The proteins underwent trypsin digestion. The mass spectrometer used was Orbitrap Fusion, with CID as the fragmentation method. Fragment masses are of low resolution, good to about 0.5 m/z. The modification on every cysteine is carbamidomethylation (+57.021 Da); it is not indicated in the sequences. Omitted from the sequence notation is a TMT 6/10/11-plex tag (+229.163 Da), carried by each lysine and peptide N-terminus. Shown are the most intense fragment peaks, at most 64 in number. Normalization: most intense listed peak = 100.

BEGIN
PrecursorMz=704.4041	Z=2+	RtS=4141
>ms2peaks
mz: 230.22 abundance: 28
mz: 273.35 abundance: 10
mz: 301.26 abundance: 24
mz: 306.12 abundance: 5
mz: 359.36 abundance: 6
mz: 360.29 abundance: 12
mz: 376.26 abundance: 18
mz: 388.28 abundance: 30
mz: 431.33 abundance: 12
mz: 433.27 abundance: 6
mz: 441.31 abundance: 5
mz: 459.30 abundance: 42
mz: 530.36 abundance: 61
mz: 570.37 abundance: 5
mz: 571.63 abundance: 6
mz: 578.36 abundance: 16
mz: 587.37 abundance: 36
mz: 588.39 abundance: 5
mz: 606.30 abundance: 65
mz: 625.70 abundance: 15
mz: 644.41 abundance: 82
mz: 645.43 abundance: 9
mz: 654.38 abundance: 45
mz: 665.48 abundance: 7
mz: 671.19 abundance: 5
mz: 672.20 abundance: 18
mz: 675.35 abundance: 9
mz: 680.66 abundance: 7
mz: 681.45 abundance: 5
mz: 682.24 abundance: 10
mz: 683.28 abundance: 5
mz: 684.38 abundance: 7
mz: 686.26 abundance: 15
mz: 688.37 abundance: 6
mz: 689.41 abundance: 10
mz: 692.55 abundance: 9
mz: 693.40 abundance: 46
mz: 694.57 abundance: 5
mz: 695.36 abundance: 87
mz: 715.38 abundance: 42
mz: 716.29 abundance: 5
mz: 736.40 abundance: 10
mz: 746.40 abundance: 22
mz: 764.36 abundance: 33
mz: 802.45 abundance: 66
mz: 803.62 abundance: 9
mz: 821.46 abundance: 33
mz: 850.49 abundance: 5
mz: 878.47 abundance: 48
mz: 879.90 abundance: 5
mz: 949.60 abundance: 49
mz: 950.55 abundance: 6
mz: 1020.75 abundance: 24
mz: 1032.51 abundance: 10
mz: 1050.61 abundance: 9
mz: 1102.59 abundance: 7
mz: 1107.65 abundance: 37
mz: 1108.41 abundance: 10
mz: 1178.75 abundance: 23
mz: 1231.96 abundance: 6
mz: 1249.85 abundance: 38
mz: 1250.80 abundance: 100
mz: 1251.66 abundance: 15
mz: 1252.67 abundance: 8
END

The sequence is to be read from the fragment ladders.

The neutral mass is 1406.794 Da for the 2+ precursor at m/z 704.4041.

The y ladder begins at 19.018 (water plus a proton) and is read from the C-terminus:
y1 376.26: +357.24 = K(+229.16)
y2 433.27: +57.01 = G
y3 530.36: +97.09 = P
y4 587.37: +57.01 = G
y5 644.41: +57.04 = G
y6 715.38: +70.97 = A
y7 802.45: +87.07 = S
y8 949.60: +147.15 = F
y9 1020.75: +71.15 = A
y10 1107.65: +86.90 = S
The last y ion falls 300.15 short of MH+, which corresponds to A with the terminal +229.16

b ladder, starting at 1.007 for a proton, read from the N-terminus:
b1 301.26: +300.25 = A with the terminal +229.16
b2 388.28: +87.02 = S
b3 459.30: +71.02 = A
b4 606.30: +147.00 = F
b5 693.40: +87.10 = S
b6 764.36: +70.96 = A
b7 821.46: +57.10 = G
b8 878.47: +57.01 = G
b10 1032.51: +154.04 = a gap (could be G + P, in either order)
What is left from the last b ion to MH+ less water: 357.28 = K(+229.16)

Spectrum assigned to ASAFSAGGPGK (calc. 1406.792 Da).

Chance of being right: 99%
Explained peaks: 376.26 y1 | 433.27 y2 | 530.36 y3 | 587.37 y4 | 644.41 y5 | 715.38 y6 | 802.45 y7 | 949.60 y8 | 1020.75 y9 | 1107.65 y10 | 301.26 b1 | 388.28 b2 | 459.30 b3 | 606.30 b4 | 693.40 b5 | 764.36 b6 | 821.46 b7 | 878.47 b8 | 1032.51 b10 | 359.36 y1-17 | 570.37 y4-17 | 441.31 b3-18 | 675.35 b5-18 | 746.40 b6-18 | 273.35 a1 | 360.29 a2 | 431.33 a3 | 578.36 a4 | 665.48 a5 | 736.40 a6 | 850.49 a8 | 695.36 parent-18^2+ | 645.43 y5 M+1 | 694.57 b5 M+1 | 716.29 y6 M+1 | 803.62 y7 M+1 | 950.55 y8 M+1